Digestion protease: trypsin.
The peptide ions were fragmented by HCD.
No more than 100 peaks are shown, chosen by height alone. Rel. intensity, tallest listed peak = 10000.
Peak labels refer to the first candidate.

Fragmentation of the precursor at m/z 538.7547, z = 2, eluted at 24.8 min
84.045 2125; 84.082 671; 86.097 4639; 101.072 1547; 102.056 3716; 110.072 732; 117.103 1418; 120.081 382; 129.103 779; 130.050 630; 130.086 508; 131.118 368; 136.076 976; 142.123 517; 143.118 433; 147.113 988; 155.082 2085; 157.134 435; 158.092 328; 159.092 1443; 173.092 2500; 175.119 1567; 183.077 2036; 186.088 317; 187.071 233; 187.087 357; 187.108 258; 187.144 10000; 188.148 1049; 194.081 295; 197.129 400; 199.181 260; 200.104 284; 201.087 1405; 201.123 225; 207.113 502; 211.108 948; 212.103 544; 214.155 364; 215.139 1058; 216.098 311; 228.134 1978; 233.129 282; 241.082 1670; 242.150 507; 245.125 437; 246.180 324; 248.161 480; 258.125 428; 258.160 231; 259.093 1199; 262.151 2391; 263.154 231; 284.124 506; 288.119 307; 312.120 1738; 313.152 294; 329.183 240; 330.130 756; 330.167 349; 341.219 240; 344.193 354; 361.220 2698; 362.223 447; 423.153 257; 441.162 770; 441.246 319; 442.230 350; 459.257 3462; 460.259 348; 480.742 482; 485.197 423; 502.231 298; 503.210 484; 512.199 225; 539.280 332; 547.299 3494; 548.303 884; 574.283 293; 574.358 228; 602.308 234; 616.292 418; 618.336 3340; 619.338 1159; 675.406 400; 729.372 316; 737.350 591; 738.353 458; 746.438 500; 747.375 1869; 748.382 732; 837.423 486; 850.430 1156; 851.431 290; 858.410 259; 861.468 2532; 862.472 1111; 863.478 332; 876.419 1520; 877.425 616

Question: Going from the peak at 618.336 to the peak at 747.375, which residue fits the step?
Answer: The residue mass of glutamate (E) is 129.043, which matches the gap of 129.039.

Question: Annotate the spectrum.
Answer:
175.119 → y_1
262.151 → y_2
361.220 → y_3
547.299 → y_4
618.336 → y_5
747.375 → y_6
876.419 → y_7
201.087 → b_2
330.130 → b_3
158.092 → y_1-NH3
245.125 → y_2-NH3
344.193 → y_3-NH3
729.372 → y_6-H2O
858.410 → y_7-H2O
183.077 → b_2-H2O
312.120 → b_3-H2O
441.162 → b_4-H2O
512.199 → b_5-H2O
102.056 → a_1
173.092 → a_2
84.045 → immonium E-H2O
159.092 → immonium W
263.154 → y_2 13C
362.223 → y_3 13C
548.303 → y_4 13C
619.338 → y_5 13C
748.382 → y_6 13C
877.425 → y_7 13C

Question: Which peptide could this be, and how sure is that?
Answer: EAEEAWVSR
Reliability: high, 99%
Apparently also in the isolation window: TIDATSQIVK/2 at m/z 538.30, with y_1 147.113, b_2 215.139, y_2 246.180, b_3 330.167, y_5 574.358, y_6 675.406, y_7 746.438, y_8 861.468